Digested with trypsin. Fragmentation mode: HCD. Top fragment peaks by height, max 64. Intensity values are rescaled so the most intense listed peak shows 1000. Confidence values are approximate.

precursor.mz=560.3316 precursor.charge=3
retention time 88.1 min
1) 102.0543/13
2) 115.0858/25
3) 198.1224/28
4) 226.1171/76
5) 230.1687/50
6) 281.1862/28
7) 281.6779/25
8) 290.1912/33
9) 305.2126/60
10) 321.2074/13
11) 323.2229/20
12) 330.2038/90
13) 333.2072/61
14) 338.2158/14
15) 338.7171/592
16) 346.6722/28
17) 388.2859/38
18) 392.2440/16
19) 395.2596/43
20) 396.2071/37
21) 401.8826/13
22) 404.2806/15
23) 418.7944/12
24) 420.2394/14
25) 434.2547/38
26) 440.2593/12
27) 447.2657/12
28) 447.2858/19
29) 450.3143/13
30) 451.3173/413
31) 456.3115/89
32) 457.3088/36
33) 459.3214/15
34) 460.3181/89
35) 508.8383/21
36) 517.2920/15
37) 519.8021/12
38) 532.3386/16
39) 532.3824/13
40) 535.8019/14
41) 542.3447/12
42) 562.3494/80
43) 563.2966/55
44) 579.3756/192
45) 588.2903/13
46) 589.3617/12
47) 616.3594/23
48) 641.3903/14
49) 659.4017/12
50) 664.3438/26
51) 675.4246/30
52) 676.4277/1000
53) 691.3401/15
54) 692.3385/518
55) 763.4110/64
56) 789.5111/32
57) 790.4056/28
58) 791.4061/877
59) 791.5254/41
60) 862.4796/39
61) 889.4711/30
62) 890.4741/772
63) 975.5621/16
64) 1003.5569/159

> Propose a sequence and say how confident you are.
(+304.21)-EEEVVIPQK(+304.21) [secure]

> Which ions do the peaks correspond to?
y3+ = 676.4277; b4+ = 791.4061; b5+ = 890.4741; y3++ = 338.7171; b3+ = 692.3385; y1+ = 451.3173; y2+ = 579.3756; b6+ = 1003.5569; y3-NH3++ = 330.2038; y2-NH3+ = 562.3494; PQ internal = 226.1171; a4+ = 763.4110; tag ion = 305.2126; b2+ = 563.2966; y4++ = 395.2596; a5+ = 862.4796; b1+ = 434.2547; y2++ = 290.1912; y4+ = 789.5111; PQ-CO internal = 198.1224; a3+ = 664.3438; y2-NH3++ = 281.6779; a6+ = 975.5621; imm. E = 102.0543; y3-NH3+ = 659.4017

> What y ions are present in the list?
y1, y2, y3 and y4.

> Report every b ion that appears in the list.
b1, b2, b3, b4, b5 and b6.

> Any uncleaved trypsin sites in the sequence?
Missed cleavages: none.